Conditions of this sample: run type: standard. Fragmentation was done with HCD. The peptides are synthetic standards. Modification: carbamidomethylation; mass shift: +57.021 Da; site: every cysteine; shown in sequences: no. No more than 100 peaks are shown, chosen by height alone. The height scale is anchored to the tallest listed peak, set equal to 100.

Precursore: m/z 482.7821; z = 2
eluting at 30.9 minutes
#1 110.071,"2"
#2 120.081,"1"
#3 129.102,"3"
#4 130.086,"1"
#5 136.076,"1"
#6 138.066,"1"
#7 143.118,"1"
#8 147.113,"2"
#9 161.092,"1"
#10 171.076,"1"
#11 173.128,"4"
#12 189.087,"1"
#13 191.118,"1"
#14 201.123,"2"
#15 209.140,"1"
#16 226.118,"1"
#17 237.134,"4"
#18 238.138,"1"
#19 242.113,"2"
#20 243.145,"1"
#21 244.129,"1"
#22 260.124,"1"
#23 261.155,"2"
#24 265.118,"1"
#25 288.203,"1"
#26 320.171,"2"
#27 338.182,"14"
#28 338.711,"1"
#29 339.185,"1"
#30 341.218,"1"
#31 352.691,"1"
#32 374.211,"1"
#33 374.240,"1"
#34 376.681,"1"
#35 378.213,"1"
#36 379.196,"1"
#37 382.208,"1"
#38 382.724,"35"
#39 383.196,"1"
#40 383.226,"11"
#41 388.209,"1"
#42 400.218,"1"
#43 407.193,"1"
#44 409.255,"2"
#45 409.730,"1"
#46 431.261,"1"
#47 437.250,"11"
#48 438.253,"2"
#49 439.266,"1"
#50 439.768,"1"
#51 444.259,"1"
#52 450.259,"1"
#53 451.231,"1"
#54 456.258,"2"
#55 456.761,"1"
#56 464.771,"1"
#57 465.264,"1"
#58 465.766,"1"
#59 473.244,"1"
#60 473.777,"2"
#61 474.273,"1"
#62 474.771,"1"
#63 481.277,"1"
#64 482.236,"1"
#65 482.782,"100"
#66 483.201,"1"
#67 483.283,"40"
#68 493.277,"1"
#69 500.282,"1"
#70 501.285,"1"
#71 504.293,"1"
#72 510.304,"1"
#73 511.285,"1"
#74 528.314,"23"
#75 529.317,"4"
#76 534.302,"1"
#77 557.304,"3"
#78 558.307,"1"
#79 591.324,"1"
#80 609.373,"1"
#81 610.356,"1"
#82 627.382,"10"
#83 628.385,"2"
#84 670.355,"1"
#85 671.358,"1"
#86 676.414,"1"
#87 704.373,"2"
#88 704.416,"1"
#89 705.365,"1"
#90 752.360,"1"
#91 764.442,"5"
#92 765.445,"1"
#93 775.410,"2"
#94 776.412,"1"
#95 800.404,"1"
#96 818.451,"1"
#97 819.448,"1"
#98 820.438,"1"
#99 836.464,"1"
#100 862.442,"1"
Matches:
1. SLHVPGLNK (secure, 99%)
Share of listed intensity explained: 89%
Backbone bonds with an ion: 8 of 8
Peak identities:
  110.071 H immonium
  129.102 y(1)-H2O
  130.086 y(1)-NH3
  147.113 y(1)
  173.128 a(2)
  201.123 b(2)
  209.140 internal HV-CO
  237.134 internal HV
  238.138 internal HV isotope
  243.145 y(2)-H2O
  244.129 y(2)-NH3
  261.155 y(2)
  320.171 b(3)-H2O
  338.182 b(3)
  339.185 b(3) isotope
  374.211 y(7)-NH3++
  374.240 y(3)
  382.208 internal PGLN
  382.724 y(7)++
  383.226 y(7)++ isotope
  409.255 a(4)
  409.730 b(8)++
  431.261 y(4)
  437.250 b(4)
  438.253 b(4) isotope
  439.266 y(8)++
  439.768 y(8)++ isotope
  473.777 p-H2O++
  482.782 p++
  483.283 p++ isotope
  511.285 y(5)-NH3
  528.314 y(5)
  529.317 y(5) isotope
  534.302 b(5)
  591.324 b(6)
  610.356 y(6)-NH3
  627.382 y(6)
  628.385 y(6) isotope
  764.442 y(7)
  765.445 y(7) isotope
  818.451 b(8)
  819.448 b(8) isotope